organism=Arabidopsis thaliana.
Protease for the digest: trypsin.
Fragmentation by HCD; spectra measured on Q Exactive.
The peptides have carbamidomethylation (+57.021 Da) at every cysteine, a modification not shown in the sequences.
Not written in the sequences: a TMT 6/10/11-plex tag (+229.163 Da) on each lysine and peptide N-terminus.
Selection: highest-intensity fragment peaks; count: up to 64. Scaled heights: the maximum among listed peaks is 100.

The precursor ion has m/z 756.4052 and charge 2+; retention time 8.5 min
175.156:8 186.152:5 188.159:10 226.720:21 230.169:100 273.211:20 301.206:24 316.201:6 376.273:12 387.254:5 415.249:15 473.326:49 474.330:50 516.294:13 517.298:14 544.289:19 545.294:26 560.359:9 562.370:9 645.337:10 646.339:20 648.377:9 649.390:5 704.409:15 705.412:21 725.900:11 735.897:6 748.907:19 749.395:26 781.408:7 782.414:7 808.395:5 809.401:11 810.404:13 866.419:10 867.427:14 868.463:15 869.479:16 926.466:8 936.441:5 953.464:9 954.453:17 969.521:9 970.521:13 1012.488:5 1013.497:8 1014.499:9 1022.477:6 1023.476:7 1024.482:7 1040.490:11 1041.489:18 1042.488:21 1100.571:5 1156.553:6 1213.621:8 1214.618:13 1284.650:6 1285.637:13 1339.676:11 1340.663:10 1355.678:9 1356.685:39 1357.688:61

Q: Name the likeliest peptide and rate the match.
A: ANETYGSSPK [secure, 99%]

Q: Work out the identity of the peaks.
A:
376.273: y1
473.326: y2
560.359: y3
704.409: y5
301.206: b1
415.249: b2
544.289: b3
645.337: b4
808.395: b5
273.211: a1
387.254: a2
516.294: a3
230.169: cleaved tag

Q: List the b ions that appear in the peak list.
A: b1, b2, b3, b4 and b5.

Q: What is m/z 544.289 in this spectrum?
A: m/z 544.289 is identified as b3, representing the first 3 residues (ANE), charge 1+.

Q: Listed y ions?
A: y1, y2, y3 and y5.

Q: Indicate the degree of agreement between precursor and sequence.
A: The calculated m/z comes out at 756.4089, for an error of -4.9 ppm.